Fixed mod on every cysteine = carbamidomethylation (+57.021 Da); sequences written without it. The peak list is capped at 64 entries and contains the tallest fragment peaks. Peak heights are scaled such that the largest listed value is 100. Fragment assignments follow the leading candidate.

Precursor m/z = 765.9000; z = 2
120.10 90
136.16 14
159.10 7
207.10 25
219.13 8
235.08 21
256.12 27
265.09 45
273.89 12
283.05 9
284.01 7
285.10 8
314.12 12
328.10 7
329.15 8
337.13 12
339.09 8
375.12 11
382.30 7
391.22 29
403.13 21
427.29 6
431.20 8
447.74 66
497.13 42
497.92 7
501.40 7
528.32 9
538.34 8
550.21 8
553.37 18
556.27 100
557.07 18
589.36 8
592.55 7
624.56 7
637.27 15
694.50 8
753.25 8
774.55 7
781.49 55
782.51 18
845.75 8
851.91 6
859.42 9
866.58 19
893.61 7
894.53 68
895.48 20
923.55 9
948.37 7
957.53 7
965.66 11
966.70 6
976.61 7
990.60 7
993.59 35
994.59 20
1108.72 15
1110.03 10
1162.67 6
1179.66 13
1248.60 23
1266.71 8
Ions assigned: 265.09 is y2; 637.27 is y6; 314.12 is b3; 427.29 is b4; 556.27 is b5; 781.49 is b7; 391.22 is b7^2; 894.53 is b8; 447.74 is b8^2; 993.59 is b9; 497.13 is b9^2; 1108.72 is b10; 1179.66 is b11; 1266.71 is b12; 957.53 is y9-18; 976.61 is b9-17; 1162.67 is b11-17; 1248.60 is b12-18; 528.32 is a5; 120.10 is immonium F; 782.51 is b7 M+1; 895.48 is b8 M+1; 994.59 is b9 M+1
Best candidate: (carb)-GGRLEPQLVDASFV, 0.70

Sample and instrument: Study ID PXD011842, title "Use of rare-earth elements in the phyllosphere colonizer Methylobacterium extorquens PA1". The specimen is from Methylorubrum extorquens PA1. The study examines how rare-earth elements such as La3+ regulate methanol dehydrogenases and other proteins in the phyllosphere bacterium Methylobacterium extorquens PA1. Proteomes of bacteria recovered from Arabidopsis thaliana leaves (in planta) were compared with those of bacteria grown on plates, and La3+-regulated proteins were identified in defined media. Recorded for this sample: strain: PA1; material: bacterial cells. Digest: trypsin. Spectra were recorded on Orbitrap Fusion using HCD fragmentation. Fragment masses are of low resolution, good to about 0.5 m/z.